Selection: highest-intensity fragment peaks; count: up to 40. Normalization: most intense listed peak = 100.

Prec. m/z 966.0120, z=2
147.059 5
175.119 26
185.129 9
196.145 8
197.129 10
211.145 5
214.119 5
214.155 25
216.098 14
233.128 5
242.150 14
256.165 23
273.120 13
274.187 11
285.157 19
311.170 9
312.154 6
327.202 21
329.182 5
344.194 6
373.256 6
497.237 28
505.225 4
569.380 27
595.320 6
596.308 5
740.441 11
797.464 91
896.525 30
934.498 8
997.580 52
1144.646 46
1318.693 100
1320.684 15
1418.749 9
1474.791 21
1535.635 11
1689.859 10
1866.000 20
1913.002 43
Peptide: QISQGVC[Propionamide]FTVGGNPVVVR (fairly high, 90%)
Modifications: propionamide on C7; Formula: C84H139N25O25S; Mass error: -0.0 ppm; Intensity explained: 75%; Bonds covered: 13 of 17; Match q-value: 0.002; Taxon: Trypanosoma brucei; Measured neutral mass: 1930.009 Da; Order not shown by the fragments: Q1-I2, G5-V6, G12-N13, P14-V15
Fragment annotation: {"175.12": "y1", "197.13": "internal PV", "214.12": "internal VGG", "214.16": "a2", "216.10": "internal SQ", "242.15": "b2", "273.12": "internal SQG", "274.19": "y2", "285.16": "internal QGV", "311.17": "b3-18", "312.15": "b3-17", "329.18": "b3", "373.26": "y3", "497.24": "b5-17", "569.38": "y5", "595.32": "b6-18", "596.31": "b6-17", "740.44": "y7", "797.46": "y8", "896.53": "y9", "997.58": "y10", "1144.65": "y11", "1318.69": "y12", "1474.79": "y14", "1689.86": "y16"}

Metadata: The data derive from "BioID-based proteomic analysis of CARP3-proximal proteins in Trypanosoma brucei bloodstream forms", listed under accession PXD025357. Sampled organism(s): Trypanosoma brucei. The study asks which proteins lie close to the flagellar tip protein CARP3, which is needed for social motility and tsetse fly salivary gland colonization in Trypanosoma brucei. The sample: material: cells; time: bloodstream form. The protease used was trypsin. Spectra from Q Exactive. Note that fragments of known charge are reported as if singly charged.